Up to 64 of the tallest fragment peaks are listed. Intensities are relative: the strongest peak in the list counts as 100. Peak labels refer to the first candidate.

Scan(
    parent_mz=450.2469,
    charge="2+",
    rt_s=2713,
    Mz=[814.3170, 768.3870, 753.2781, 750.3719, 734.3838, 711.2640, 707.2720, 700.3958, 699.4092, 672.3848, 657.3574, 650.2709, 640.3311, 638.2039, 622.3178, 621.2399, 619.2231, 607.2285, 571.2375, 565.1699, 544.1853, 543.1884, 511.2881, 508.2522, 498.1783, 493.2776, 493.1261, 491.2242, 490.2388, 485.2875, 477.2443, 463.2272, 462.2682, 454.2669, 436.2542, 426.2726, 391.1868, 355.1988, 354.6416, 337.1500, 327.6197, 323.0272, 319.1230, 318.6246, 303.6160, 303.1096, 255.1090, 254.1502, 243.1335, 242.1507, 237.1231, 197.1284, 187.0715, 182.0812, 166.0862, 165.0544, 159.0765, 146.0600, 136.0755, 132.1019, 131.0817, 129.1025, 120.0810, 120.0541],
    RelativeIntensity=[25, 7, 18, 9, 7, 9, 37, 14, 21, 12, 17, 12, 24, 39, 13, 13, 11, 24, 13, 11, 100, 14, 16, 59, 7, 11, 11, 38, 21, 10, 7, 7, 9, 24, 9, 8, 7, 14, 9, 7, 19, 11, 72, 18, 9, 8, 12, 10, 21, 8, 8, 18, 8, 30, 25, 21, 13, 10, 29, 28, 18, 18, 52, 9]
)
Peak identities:
- 132.1019: y1+ +L
- 355.1988: b4+
- 454.2669: b5+ +V
- 511.2881: b6+ +G
- 640.3311: b7+ +E
- 768.3870: b8+ +Q
- 242.1507: y2-H2O+
- 243.1335: y2-NH3+
- 436.2542: b5-H2O+
- 493.2776: b6-H2O+
- 622.3178: b7-H2O+
- 750.3719: b8-H2O+
- 426.2726: a5+
Proposed peptide: TPVGVGEQL
Estimated confidence: 90%
Theoretical neutral mass: 898.4760 Da
Precursor mass error: +3.6 ppm
Intensity explained: 16%
Cleavages seen: 5 of 8
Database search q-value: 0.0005
Protein match: Ankyrin repeat domain-containing protein 17 (ANKRD17, O75179)
Residues: 913-921
Measured neutral mass: 898.479 Da
Order not fixed by the main ion series: T1-G4

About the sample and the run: Sample source (organism): Homo sapiens. Experimental condition: strain: C1R.B*35:01; material: B-lymphoblastoid cells; genotype: transfected with HLA-B*35:01; treatment: uninfected; extract: HLA class I peptides immunopurified with W6/32 antibody; fraction: pool 4. The peptides under study were measured in the absence of a protease digestion step. MS instrument: Q Exactive.